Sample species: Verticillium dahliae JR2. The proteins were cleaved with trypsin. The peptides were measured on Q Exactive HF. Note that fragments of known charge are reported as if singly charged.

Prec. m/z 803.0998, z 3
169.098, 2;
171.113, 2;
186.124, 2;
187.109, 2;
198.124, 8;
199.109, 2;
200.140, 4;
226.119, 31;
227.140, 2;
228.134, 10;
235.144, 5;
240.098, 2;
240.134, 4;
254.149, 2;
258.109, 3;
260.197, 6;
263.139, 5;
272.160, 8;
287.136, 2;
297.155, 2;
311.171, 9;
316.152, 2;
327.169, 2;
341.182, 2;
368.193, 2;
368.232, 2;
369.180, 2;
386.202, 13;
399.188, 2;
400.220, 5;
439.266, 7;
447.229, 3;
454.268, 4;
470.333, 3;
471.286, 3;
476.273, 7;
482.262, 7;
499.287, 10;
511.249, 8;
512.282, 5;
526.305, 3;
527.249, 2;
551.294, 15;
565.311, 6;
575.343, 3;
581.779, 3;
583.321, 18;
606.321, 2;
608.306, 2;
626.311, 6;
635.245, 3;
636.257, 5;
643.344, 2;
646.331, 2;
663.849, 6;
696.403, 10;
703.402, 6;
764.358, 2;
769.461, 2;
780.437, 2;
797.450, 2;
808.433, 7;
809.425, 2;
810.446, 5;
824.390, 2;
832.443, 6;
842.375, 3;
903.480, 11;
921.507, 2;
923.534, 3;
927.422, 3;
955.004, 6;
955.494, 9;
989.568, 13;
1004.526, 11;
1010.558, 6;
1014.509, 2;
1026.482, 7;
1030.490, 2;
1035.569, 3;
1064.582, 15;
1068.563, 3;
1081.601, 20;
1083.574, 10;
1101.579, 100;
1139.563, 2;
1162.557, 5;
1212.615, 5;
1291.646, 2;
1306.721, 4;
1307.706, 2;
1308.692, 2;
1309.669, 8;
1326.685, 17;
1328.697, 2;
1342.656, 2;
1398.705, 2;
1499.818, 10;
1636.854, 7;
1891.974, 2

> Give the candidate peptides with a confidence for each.
SALNIGSKPAAAPQPTAEQVSELK
How sure: very strong, 99%

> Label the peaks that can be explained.
260.197 = y2, 476.273 = y4, 575.343 = y5, 703.402 = y6, 832.443 = y7, 903.480 = y8, 1004.526 = y9, 1101.579 = y10, 551.294 = y10 2+, 1326.685 = y12, 663.849 = y12 2+, 1636.854 = y16, 955.004 = y19 2+, 1068.563 = y21 2+, 272.160 = b3, 386.202 = b4, 499.287 = b5, 643.344 = b7, 1010.558 = b11, 1081.601 = b12, 1306.721 = b14, 1083.574 = y10-H2O, 1212.615 = y11-NH3, 606.321 = y11-H2O 2+, 1308.692 = y12-H2O, 1309.669 = y12-NH3, 1891.974 = y19-NH3, 254.149 = b3-H2O, 368.193 = b4-H2O, 369.180 = b4-NH3, 482.262 = b5-NH3, 626.311 = b7-NH3, 921.507 = b10-H2O, 1064.582 = b12-NH3, 169.098 = int(PA), 171.113 = int(IG), 187.109 = int(VS), 198.124 = int(PQ-CO), 199.109 = int(PT), 200.140 = int(LN-CO), 226.119 = int(PQ), 228.134 = int(LN), 240.098 = int(EQ-H2O), 240.134 = int(PAA), 258.109 = int(EQ), 297.155 = int(APQ), 311.171 = int(PAAA), 316.152 = int(VSE), 327.169 = int(QPT), 368.232 = int(KPAA), 399.188 = int(PTAE), 527.249 = int(PTAEQ)

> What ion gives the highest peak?
Assignment for m/z 1101.579: y10, i.e. the last 10 residues (PTAEQVSELK), charge 1+.

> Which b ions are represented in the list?
b3, b4, b5, b7, b11, b12 and b14.

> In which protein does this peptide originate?
UDP-N-acetylglucosamine diphosphorylase (BJF96_g807, A0A2J8F5S4), residues 6 to 29.

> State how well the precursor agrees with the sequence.
The deviation from the calculated m/z of 803.0991 is +0.9 ppm.